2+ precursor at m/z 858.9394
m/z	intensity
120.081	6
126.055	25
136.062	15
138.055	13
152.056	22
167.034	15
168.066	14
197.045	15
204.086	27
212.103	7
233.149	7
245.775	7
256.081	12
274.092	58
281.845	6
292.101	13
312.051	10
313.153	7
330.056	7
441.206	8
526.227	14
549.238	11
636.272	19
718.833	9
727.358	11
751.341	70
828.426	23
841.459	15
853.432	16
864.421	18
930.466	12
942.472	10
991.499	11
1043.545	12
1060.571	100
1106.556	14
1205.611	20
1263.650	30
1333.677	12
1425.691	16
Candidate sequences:
#1 APNTQVEILPQGHESP [0.90]
Elemental formula: C74H117N21O26; Mass error: +9.5 ppm; Intensity explained: 27%; Bond coverage: 6 of 15; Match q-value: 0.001; Source protein: Macrophage-capping protein (CAPG, P40121); Protein positions: 323-338; Order not fixed by the main ion series: A1-T4, E7-I8, P10-Q11, G12-P16
Fragment assignments: 313.153 [int(PNT)], 441.206 [int(PNTQ)], 526.227 [y5], 636.272 [y6-H2O], 751.341 [y7], 853.432 [b8], 864.421 [y8], 1106.556 [y10], 1205.611 [y11], 1333.677 [y12]

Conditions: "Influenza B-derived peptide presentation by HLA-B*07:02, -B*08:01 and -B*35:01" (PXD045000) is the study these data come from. Origin (species): Homo sapiens. Conditions of this sample: strain: C1R.B*35:01; material: B-lymphoblastoid cells; genotype: transfected with HLA-B*35:01; treatment: uninfected; extract: HLA class I peptides immunopurified with W6/32 antibody; fraction: pool 5. Take into account that no protease digestion was applied to these peptides. Instrument for these spectra: Q Exactive.